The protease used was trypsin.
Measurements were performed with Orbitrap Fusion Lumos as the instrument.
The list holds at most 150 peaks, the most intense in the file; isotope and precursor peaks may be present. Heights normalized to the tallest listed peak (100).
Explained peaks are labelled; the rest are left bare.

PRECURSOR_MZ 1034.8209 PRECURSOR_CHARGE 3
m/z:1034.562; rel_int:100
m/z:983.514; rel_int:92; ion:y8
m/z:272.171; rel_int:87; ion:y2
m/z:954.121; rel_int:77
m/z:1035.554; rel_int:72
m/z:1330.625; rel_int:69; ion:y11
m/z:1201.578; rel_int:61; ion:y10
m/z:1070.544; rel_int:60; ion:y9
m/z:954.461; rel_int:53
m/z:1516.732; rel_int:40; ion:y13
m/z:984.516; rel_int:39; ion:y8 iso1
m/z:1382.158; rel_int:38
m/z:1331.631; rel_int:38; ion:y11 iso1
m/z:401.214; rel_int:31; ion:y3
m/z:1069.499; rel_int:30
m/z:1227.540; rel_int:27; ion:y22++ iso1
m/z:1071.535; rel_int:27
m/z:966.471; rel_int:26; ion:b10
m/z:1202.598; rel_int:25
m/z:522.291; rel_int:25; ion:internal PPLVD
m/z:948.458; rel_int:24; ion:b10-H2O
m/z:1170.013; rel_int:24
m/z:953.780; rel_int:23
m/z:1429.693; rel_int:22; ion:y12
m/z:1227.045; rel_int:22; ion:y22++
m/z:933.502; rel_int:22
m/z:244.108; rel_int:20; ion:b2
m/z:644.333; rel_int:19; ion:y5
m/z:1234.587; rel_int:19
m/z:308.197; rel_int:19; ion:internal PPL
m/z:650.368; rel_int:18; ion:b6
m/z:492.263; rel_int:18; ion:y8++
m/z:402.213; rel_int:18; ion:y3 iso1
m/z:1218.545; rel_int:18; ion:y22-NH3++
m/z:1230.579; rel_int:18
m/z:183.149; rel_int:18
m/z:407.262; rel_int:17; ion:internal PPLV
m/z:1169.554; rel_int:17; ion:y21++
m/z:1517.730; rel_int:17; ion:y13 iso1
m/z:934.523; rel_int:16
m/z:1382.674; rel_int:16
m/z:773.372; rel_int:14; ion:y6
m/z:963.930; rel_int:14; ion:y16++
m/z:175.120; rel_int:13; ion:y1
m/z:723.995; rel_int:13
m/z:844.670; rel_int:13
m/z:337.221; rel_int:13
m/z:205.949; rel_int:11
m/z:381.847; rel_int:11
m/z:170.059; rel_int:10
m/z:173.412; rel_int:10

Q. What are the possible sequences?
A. WGPPLVDGGSPISC[Carbamidomethyl]YSVEMSPIEKDEPR
Est. probability: 0.99
Also possible: none

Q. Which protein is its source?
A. Fibronectin type-III domain-containing protein 3A (FNDC3A, Q9Y2H6), residues 683 to 710.